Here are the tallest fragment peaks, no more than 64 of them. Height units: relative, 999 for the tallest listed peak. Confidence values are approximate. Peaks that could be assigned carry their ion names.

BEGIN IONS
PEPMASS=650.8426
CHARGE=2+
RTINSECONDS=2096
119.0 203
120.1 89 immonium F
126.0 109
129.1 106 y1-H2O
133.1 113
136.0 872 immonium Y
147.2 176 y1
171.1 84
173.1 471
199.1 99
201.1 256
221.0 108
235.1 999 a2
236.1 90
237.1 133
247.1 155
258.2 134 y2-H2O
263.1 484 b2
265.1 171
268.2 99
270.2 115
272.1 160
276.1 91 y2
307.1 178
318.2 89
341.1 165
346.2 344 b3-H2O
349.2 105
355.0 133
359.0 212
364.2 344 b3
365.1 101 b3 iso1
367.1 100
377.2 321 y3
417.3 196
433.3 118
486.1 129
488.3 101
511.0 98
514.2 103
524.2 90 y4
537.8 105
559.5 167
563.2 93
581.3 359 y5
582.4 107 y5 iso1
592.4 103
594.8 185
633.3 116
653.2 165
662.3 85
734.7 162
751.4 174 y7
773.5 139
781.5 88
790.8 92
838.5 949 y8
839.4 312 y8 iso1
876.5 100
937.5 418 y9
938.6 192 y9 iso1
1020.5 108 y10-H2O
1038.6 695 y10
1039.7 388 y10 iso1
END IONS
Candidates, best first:
#1 VYTVSVAGFTEK, high, 99%
Elemental formula: C60H93N13O19; Monoisotopic mass: 1299.6711 Da; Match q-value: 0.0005; Protein match: Peptidoglycan-binding LysM (Ccel_1692, B8I2Q0); Residues: 29-40; Observed mass: 1299.671 Da; Peptide ends: one end was not made by the enzyme

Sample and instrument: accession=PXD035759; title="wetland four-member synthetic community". Sample details: organism: Ruminiclostridium cellulolyticum + Desulfovibrio vulgaris + Methanospirillum hungatei + Methanosaeta concilii; strain: H10 + Hildenborough + JF-1 + GP6; material: cells (quad-culture cell pellet); medium: modified VM medium with 10 g/L cellulose. The proteins underwent trypsin digestion. Note that the data were acquired on LTQ Orbitrap Elite with HCD fragmentation. Fragment masses are of low resolution, good to about 0.5 m/z.